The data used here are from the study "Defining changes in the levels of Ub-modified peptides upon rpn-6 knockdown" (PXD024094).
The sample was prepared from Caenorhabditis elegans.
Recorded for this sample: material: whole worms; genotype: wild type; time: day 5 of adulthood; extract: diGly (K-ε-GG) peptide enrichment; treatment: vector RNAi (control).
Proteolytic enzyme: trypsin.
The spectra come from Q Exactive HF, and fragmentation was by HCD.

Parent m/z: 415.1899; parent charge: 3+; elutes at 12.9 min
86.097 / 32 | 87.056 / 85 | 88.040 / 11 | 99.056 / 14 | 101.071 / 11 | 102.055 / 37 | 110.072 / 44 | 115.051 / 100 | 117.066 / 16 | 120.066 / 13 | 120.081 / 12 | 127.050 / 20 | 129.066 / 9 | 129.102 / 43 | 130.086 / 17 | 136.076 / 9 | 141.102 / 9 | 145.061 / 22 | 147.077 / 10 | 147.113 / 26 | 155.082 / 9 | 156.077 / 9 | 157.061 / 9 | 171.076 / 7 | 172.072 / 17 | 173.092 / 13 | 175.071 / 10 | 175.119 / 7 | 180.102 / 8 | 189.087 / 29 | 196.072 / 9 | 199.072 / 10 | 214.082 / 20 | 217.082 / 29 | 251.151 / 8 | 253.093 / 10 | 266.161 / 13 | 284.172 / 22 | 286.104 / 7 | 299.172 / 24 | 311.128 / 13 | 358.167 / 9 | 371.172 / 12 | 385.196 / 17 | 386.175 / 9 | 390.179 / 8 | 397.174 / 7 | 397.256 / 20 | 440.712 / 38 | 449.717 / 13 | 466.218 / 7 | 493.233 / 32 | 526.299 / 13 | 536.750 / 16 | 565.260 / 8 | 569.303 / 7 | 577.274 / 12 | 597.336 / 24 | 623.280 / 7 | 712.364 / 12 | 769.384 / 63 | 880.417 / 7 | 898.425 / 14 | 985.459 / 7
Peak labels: 86.097 Imm-L/I, 87.056 a2+, 88.040 Imm-D, 102.055 Imm-E, 110.072 Imm-H, 115.051 b2+, 117.066 int. GS-CO, 127.050 int. GS-H2O, 129.102 y1-H2O+, 130.086 y1-NH3+, 145.061 int. GS, 147.077 int. SS-CO, 147.113 y1+, 157.061 int. SS-H2O, 172.072 b3+, 175.071 int. SS, 189.087 int. SE-CO, 199.072 int. SE-H2O, 217.082 int. SE, 251.151 int. LH, 266.161 y2-H2O+, 284.172 y2+, 299.172 y5++, 358.167 y10+++, 385.196 y7++, 397.256 y3+, 440.712 y8-H2O++, 449.717 y8++, 493.233 y9++, 526.299 y4+, 536.750 y10++, 565.260 y11++, 597.336 y5+, 712.364 y6+, 769.384 y7+, 880.417 y8-H2O+, 898.425 y8+, 985.459 y9+
Best candidate: GGGSSEGDAELHK (0.99)
Elemental formula: C49H78N16O22; Precursor error: +0.2 ppm; Intensity explained: 78%; Protein match: Rootletin-like coiled-coil domain-containing protein (lfi-1, A0A5E4LWV7); Species: Caenorhabditis elegans; Precursor neutral mass: 1242.548 Da; Order not fixed by the main ion series: none